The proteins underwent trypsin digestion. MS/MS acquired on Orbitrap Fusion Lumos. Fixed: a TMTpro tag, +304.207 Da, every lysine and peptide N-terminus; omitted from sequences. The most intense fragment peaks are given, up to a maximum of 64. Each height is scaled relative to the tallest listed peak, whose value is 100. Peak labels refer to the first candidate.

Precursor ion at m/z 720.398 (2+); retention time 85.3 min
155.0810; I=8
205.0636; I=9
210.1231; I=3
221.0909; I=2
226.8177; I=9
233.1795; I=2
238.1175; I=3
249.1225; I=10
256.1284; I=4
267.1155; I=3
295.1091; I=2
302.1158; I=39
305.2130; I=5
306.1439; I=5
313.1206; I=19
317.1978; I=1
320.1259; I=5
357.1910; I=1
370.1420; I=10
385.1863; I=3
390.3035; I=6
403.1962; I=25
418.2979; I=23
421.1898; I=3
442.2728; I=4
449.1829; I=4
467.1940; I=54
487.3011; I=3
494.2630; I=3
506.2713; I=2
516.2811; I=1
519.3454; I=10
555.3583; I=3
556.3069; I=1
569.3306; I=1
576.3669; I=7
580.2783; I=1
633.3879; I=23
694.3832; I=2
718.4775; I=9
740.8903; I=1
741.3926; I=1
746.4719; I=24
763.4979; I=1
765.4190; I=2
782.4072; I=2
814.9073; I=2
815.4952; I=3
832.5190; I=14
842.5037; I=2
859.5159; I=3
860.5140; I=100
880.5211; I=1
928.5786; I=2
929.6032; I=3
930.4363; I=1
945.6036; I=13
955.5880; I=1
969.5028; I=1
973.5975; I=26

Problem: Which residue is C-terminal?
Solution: F = phenylalanine.

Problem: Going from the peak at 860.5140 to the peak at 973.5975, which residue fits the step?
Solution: Gap 113.0835: leucine or isoleucine (L/I), residue mass 113.0841.

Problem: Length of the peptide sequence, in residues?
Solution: The peptide has 11 residues.

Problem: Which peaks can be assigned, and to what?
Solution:
313.1206 → y2 +M[Oxidation]F
370.1420 → y3 +G
467.1940 → y4 +P
580.2783 → y5 +I
418.2979 → b1 +I
519.3454 → b2 +T
576.3669 → b3 +G
633.3879 → b4 +G
746.4719 → b5 +L
860.5140 → b6 +N
973.5975 → b7 +I
249.1225 → y2-CH4SO
295.1091 → y2-H2O
306.1439 → y3-CH4SO
403.1962 → y4-CH4SO
449.1829 → y4-H2O
516.2811 → y5-CH4SO
842.5037 → b6-H2O
955.5880 → b7-H2O
390.3035 → a1
718.4775 → a5
832.5190 → a6
945.6036 → a7
155.0810 → internal PG
205.0636 → internal GM[Oxidation]
302.1158 → internal PGM[Oxidation]
305.2130 → tag ion

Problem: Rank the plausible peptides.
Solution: {"ITGGLNIPGM[Oxidation]F": "near certain, 99%"}

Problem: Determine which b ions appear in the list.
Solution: b1, b2, b3, b4, b5, b6 and b7.